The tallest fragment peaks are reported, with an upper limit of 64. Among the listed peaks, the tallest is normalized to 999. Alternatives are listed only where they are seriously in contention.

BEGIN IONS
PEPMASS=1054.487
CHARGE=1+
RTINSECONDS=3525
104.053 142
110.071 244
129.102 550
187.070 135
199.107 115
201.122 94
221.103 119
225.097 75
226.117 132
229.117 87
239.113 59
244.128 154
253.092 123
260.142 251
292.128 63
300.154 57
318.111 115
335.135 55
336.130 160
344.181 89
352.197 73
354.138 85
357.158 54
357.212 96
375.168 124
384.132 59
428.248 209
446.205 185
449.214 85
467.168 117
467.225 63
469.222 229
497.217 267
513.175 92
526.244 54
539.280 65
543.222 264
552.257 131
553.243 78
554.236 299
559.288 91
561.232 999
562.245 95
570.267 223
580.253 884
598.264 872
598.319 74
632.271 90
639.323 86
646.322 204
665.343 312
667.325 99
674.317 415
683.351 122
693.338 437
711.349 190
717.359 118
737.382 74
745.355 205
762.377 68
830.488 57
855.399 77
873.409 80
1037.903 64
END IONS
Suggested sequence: DAMKDLAQY
Posterior probability: 99%
Alternative assignments: none
Mods: none | Elemental formula: C45H71N11O16S | Calculated monoisotopic mass: 1053.4801 Da | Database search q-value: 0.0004 | Protein: Guanine nucleotide exchange factor VAV3 (VAV3, Q9UKW4) | Residues whose order the peaks leave open: D1-A2
Annotated peaks: imm. M 104.053, b2+ 187.070, y2-H2O+ 292.128, int(DLA) 300.154, b3+ 318.111, int(KDL) 357.212, int(MKD) 375.168, int(KDLA) 428.248, b4+ 446.205, b5-H2O+ 543.222, b5+ 561.232, a6+ 646.322, b6+ 674.317, a7+ 717.359, y6+ 737.382, b7+ 745.355, b8-H2O+ 855.399, b8+ 873.409

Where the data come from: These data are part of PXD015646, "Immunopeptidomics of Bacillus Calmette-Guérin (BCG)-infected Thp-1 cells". Conditions of this sample: organism: Homo sapiens infected with Mycobacterium bovis BCG; strain: THP-1; material: macrophage-like cells (PMA-differentiated); treatment: infection with BCG-GFP; extract: HLA class I-bound peptides (W6/32 immunoprecipitation); fraction: pooled odd HPLC fractions. Was there a digestion step? No, the peptides were measured without protease treatment. Measurements were performed with Orbitrap Fusion Lumos as the instrument.